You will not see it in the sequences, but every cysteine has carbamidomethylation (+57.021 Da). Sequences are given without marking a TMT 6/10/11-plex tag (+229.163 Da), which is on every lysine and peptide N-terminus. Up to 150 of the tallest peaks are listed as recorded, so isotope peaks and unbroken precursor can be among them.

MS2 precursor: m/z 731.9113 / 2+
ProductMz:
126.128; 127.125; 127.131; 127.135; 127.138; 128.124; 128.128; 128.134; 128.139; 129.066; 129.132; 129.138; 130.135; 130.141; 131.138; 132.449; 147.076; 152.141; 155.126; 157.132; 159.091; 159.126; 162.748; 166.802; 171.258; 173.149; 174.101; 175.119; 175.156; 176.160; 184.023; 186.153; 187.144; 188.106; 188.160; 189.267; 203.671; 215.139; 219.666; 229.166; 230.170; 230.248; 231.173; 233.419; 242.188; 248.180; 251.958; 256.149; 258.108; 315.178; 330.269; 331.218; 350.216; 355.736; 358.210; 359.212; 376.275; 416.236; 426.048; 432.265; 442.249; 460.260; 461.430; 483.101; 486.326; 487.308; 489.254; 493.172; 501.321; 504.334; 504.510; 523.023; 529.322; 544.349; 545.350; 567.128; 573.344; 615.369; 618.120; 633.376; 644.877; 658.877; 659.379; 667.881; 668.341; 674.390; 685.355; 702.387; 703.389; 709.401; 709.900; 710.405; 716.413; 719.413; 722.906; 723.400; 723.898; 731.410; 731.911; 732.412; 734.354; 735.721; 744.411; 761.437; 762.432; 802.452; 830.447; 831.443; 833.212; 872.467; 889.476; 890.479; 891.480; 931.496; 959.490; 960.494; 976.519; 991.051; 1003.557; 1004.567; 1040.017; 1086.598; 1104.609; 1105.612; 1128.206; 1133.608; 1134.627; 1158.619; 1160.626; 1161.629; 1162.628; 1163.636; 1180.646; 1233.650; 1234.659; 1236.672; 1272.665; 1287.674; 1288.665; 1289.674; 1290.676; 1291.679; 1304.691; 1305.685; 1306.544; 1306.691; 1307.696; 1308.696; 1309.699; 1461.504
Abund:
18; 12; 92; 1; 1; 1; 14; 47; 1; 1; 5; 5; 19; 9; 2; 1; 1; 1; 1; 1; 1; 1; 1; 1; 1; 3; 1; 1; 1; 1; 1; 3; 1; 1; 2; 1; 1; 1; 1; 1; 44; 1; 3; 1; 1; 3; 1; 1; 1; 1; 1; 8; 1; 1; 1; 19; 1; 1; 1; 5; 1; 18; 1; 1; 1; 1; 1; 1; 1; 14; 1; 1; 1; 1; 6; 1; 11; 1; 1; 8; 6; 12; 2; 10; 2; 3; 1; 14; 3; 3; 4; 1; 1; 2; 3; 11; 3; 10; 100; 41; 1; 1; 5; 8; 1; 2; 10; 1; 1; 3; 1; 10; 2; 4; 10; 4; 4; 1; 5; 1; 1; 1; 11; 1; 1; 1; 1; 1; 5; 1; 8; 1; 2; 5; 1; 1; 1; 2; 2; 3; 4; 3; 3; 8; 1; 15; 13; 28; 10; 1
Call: ETIEQEKQ (confidence 0.99)
Calculated mass: 1461.8081 Da | Explained intensity: 75% | Backbone bonds with an ion: 7 of 7 | From protein: Thymosin beta-4 (TMSB4X, P62328) | Species: Homo sapiens | Observed mass: 1461.808 Da | Termini: one end was not made by the enzyme
Peak identities:
precursor^2+	731.911
reporter	127.131
reporter	128.134
whole tag	230.170
precursor^2+ 13C	732.412
b1	359.212
reporter	130.135
reporter	126.128
b2	460.260
y2	504.334
b4	702.387
reporter	128.128
b7^2+	658.877
reporter	127.125
precursor-17^2+	723.400
y7	1104.609
b3	573.344
y5	890.479
b6	959.490
b5	830.447
reporter	130.141
y4	761.437
a1	331.218
y3	633.376
a3	545.350
reporter	129.132
y4-17	744.411
y6	1003.557
a2	432.265
reporter	129.138
b6 13C	960.494
a6	931.496
precursor-18^2+	722.906
b4 13C	703.389
y5-18	872.467
precursor-17^2+ 13C	723.898
a4	674.390
whole tag 13C	231.173
b7^2+ 13C	659.379
a5	802.452
reporter	131.138
y5 13C	891.480
b2-18	442.249
b5 13C	831.443
y6 13C	1004.567
reporter	128.139
y7 13C	1105.612
y2-17	487.308
y7-18	1086.598
y3-18	615.369
reporter	127.138
internal TI	215.139
internal TI-28	187.144
y2-18	486.326
reporter	127.135
reporter	128.124
y1-18	129.066
internal EQ	258.108
y1	147.076

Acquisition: The sample material stems from Homo sapiens. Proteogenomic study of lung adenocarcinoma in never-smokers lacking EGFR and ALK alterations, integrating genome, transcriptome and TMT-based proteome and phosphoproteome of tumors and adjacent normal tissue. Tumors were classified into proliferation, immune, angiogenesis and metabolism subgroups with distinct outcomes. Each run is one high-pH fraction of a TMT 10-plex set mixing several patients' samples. Protease for the digest: trypsin. The peptide ions were fragmented by HCD; the mass spectrometer was Q Exactive.